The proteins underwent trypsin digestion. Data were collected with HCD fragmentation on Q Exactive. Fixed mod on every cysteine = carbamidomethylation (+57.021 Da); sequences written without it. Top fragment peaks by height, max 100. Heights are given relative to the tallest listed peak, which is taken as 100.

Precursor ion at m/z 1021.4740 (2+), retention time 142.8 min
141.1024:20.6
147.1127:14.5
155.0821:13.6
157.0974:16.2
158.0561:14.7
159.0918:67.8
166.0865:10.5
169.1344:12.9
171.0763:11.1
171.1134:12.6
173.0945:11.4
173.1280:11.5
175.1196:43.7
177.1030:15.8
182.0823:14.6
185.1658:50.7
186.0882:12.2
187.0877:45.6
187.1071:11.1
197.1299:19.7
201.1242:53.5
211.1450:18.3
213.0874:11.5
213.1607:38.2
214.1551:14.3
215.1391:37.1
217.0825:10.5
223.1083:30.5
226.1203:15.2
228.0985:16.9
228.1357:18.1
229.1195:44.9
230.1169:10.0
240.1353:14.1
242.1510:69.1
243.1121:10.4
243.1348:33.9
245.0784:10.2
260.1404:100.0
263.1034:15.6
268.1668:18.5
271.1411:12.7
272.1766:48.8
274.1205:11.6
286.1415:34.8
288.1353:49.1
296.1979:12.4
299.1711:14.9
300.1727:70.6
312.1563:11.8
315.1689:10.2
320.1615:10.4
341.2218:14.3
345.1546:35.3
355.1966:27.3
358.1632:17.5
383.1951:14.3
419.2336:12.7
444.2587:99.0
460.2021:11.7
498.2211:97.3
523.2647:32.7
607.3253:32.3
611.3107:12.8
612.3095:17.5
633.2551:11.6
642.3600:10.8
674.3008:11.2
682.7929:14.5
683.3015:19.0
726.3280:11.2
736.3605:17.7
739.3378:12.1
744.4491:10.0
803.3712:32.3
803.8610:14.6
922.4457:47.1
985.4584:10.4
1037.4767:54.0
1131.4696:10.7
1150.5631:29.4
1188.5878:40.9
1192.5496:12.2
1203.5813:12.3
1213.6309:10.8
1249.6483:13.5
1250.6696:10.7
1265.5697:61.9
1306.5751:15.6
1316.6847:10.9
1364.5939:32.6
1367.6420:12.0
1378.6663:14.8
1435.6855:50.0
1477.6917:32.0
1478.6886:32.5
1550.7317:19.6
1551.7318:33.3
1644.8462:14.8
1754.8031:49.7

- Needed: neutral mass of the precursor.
  2040.933 Da, from (m/z − 1.00728) × 2.

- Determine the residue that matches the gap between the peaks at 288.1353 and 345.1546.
  Between the peaks lies a gap of 57.0193, matching glycine (G), for which the residue mass is 57.0215.

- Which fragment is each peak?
  260.1404 a2, 444.2587 y4, 159.0918 imm. W, 1265.5697 y10, 1037.4767 y8, 1435.6855 y12, 1754.8031 y15, 288.1353 b2, 922.4457 y7, 175.1196 y1, 345.1546 b3, 286.1415 int(DGL), 1551.7318 y13 isotope, 607.3253 y5, 1150.5631 y9, 1550.7317 y13, 736.3605 y6, 1306.5751 b11, 1378.6663 y11

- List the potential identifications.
  TWGFDGLDLDWEYPATR, probability 0.99

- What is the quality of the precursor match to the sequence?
  The computed m/z is 1021.4682; the error is therefore +5.7 ppm.

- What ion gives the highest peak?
  It is a2 at m/z 260.1404: the first 2 residues (TW), charge 1+, minus CO.

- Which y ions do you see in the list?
  y1, y4, y5, y6, y7, y8, y9, y10, y11, y12, y13 and y15.

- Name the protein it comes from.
  GH18 domain-containing protein (NEMVEDRAFT_v1g177213, A7RFM3), residues 129 to 145; the same sequence is also encoded elsewhere (other genes: 1).